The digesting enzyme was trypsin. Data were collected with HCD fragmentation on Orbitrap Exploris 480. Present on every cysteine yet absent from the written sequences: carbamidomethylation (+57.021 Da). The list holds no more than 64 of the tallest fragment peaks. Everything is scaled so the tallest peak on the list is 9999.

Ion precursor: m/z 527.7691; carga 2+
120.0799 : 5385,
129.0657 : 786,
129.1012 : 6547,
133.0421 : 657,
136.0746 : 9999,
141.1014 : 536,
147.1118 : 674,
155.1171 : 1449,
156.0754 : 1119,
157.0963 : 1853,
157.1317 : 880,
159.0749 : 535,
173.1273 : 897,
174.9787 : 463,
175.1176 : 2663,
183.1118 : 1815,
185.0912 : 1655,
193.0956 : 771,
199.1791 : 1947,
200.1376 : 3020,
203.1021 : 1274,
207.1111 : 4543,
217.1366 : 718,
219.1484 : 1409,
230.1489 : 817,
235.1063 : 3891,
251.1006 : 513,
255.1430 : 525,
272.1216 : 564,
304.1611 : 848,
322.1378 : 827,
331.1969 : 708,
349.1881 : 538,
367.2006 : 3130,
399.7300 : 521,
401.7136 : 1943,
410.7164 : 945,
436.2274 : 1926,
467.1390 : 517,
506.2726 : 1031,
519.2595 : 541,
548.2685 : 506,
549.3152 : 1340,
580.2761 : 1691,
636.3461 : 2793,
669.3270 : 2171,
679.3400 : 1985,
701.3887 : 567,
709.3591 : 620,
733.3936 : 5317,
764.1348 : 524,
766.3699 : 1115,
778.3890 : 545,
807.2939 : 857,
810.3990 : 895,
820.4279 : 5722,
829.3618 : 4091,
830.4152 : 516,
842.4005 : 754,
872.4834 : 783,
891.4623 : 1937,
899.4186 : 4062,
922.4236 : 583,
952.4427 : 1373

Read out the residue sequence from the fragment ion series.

Precursor at m/z 527.7691 and 2+, hence neutral mass 1053.524 Da.

y series, reading in from the C-terminus, initial value water plus a proton (19.018):
y1 175.1176: +156.0998 = R
y3 436.2274: +261.1098 = a gap that could be F + N
y4 549.3152: +113.0878 = L/I
y5 636.3461: +87.0309 = S
y6 733.3936: +97.0475 = P
y7 820.4279: +87.0343 = S
y8 891.4623: +71.0344 = A
MH+ minus the last y ion: 163.07 = Y

b ladder, read from the N-terminal end, beginning with a proton (1.007):
b2 235.1063: +234.0990 = a gap that could be A + Y, or F + S, or H + P
b3 322.1378: +87.0315 = S
b ion 766.3699: +444.2321 = residues left unassigned
From the final b ion to the whole peptide (MH+ minus water): 270.15 = a gap that could be N + R

b 766.3699 plus y 436.2274 differs from the neutral mass plus two protons by 147.06 = F
b 766.3699 plus y 175.1176 differs from the neutral mass plus two protons by 114.05 = N

For the matched peptide, YASPSLFNR, the calculated mass is 1053.524 Da. The masses do not tell L from I, so that choice is not read from the ladders.

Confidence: confident
Explained peaks: 120.0799 is imm. F | 136.0746 is imm. Y | 157.0963 is internal-SP-CO | 159.0749 is internal-AS | 175.1176 is y1 | 185.0912 is internal-SP | 207.1111 is a2 | 235.1063 is b2 | 272.1216 is internal-SPS | 322.1378 is b3 | 367.2006 is y6++ | 401.7136 is y7-H2O++ | 410.7164 is y7++ | 436.2274 is y3 | 549.3152 is y4 | 636.3461 is y5 | 733.3936 is y6 | 766.3699 is b7 | 820.4279 is y7 | 891.4623 is y8